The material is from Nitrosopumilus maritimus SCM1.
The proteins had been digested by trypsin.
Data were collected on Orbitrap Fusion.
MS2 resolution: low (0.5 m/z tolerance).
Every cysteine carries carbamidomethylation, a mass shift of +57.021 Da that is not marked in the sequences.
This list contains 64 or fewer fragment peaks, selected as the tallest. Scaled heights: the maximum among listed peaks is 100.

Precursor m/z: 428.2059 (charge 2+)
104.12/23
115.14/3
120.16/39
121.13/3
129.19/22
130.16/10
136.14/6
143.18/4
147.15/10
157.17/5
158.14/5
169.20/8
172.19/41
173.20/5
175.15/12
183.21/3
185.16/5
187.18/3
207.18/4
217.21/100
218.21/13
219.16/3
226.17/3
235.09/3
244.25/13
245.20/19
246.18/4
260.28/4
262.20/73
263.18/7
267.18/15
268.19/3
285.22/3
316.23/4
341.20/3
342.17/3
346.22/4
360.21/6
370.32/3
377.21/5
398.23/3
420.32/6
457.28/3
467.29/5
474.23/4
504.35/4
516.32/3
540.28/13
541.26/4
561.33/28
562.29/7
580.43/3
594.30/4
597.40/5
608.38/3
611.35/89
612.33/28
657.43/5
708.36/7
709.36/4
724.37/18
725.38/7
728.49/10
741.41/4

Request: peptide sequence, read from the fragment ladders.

The neutral mass calculated from the precursor m/z 428.2059 and charge 2+ is 854.397 Da.

y series, reading in from the C-terminus, initial value water plus a proton (19.018):
y1 175.15: +156.13 = R
y2 262.20: +87.05 = S
y3 377.21: +115.01 = D
y4 540.28: +163.07 = Y
y5 611.35: +71.07 = A
y6 724.37: +113.02 = L/I
How far from the last y ion to MH+? 131.03 = M

b ladder, starting at 1.007 for a proton, read from the N-terminus:
b2 245.20: +244.19 = possibly D + E, or F + P, or L/I + M, or M(+15.99) + P (order not shown)
b3 316.23: +71.03 = A

The match is MIAYDSR (calculated mass 854.396 Da). Note that the steps do not separate L from I.

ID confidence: firm
Assigned peaks: 136.14 Imm-Y, 157.17 y1-H2O, 158.14 y1-NH3, 175.15 y1, 217.21 a2, 244.25 y2-H2O, 245.20 b2, 262.20 y2, 316.23 b3, 360.21 y3-NH3, 377.21 y3, 540.28 y4, 541.26 y4 isotope, 611.35 y5, 612.33 y5 isotope, 724.37 y6, 725.38 y6 isotope